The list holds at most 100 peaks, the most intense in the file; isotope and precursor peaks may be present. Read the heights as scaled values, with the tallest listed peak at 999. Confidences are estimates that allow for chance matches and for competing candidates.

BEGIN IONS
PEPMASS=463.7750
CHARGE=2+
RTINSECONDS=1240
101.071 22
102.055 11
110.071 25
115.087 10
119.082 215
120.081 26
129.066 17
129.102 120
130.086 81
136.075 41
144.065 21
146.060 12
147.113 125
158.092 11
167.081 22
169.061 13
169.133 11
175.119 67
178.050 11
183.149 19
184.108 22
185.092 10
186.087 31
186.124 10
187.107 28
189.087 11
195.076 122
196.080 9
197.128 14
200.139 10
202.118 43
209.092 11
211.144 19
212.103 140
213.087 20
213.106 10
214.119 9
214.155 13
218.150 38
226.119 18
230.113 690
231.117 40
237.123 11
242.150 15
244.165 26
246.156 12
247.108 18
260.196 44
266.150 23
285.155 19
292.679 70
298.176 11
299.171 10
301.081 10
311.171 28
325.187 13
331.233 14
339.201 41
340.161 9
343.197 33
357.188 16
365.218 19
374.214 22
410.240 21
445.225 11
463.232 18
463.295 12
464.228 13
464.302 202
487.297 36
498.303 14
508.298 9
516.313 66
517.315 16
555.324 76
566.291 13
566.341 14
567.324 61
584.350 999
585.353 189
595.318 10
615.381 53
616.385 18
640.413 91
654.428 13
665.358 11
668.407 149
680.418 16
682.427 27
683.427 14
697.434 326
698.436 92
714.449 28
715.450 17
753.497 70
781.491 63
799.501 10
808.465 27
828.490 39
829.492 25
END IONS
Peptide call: TQIPLQAR [very high, 99%]
Elemental formula: C40H71N13O12 | Precursor mass error: +1.0 ppm | Matched intensity: 55% | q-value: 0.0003 | Protein: Baculoviral IAP repeat-containing protein 2 (BIRC2, Q13490) | Residues: 500-507 | Protein's organism: Homo sapiens | Observed mass: 925.535 Da
Assignments: 584.35 y5, 230.11 b2, 697.43 y6, 585.35 y5 M+1, 212.10 b2-H2O, 698.44 y6 M+1, 292.68 y5²⁺, 175.12 y1, 567.32 y5-NH3, 202.12 a2, 339.20 int QIP, 231.12 b2 M+1, 487.30 y4, 343.20 b3, 808.47 y7-NH3, 374.21 y3, 101.07 Q immonium, 410.24 int PLQA, 213.09 b2-NH3, 211.14 int IP, 183.15 int IP-CO, 357.19 y3-NH3, 242.15 int QI, 325.19 b3-H2O, 214.16 int QI-CO, 246.16 y2, 158.09 y1-NH3, 213.11 b2-H2O M+1
Another precursor seems to contribute: RIVEGILK (2+), giving 147.11 y1, 260.20 y2, 498.30 b4, 555.32 b5, 668.41 b6, 781.49 b7

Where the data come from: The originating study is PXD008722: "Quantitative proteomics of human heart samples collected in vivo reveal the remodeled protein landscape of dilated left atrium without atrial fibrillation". Origin (species): Homo sapiens. The sample: material: right atrium biopsy; clinical group: mitral valve regurgitation; fraction: 8. Protease used: trypsin. Fragment spectra were generated by HCD and measured on Q Exactive.